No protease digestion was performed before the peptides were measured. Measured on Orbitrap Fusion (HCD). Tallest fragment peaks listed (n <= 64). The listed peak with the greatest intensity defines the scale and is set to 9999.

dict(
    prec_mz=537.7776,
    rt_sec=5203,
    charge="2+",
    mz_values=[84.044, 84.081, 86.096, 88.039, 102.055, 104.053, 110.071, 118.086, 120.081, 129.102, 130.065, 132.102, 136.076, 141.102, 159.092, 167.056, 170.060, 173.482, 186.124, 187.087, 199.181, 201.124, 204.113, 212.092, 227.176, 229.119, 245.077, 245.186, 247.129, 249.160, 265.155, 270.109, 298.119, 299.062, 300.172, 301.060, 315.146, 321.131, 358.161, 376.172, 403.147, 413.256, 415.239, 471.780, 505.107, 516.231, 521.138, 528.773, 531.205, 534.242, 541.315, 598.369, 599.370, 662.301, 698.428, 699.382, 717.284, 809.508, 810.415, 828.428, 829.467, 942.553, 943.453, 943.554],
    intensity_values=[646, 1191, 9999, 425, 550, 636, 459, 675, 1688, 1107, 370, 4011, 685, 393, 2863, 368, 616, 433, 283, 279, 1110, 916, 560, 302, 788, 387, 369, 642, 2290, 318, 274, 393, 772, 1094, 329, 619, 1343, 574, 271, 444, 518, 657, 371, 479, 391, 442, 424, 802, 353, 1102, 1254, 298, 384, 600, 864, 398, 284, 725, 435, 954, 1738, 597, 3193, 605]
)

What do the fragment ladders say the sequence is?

Precursor neutral mass is 1073.541 Da (m/z 537.7776, charge state 2+).

y-ion series, C-terminus onward, starting at 19.018 (water plus a proton):
y1 132.102: +113.084 = L/I
y2 247.129: +115.027 = D
y3 376.172: +129.043 = E
y5 534.242: +158.070 = a gap consistent with A + S, or G + T
y6 662.301: +128.059 = Q
What remains between the final y ion and the whole peptide (MH+)? 412.25 = a gap (residues unknown)

b series, N-terminal end first, starting from the mass of a proton (1.007):
b2 227.176: +226.169 = tentatively L/I + L/I
b3 413.256: +186.080 = W
b4 541.315: +128.059 = Q
b6 699.382: +158.067 = a gap consistent with A + S, or G + T
b7 828.428: +129.046 = E
b8 943.453: +115.025 = D
Delta (MH+ - H2O - last b): 113.08 = L/I

That gives {226.169}WQ{158.067}EDL; these steps do not settle the rest. Each L may be isoleucine.

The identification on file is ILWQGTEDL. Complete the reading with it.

226.169 Da is IL, whose residues add up to 226.168.
158.067 Da is GT, whose residues add up to 158.069.
The peptide's calculated mass is 1073.539 Da.

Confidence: very strong
Identified fragments: immonium L/I = 86.10, y_1 = 132.10, b_8 = 943.45, immonium W = 159.09, y_2 = 247.13, internal-WQ = 315.15, b_4 = 541.32, a_2 = 199.18, y_5 = 534.24, b_7 = 828.43, precursor-H2O++ = 528.77, b_2 = 227.18, b_3 = 413.26, immonium E-H2O = 84.04, y_6 = 662.30, immonium E = 102.06, internal-GTED = 403.15, y_3 = 376.17, y_5-H2O = 516.23, b_7-H2O = 810.42, immonium D = 88.04, b_6 = 699.38, y_2-H2O = 229.12, internal-ED = 245.08, internal-LW = 300.17, y_3-H2O = 358.16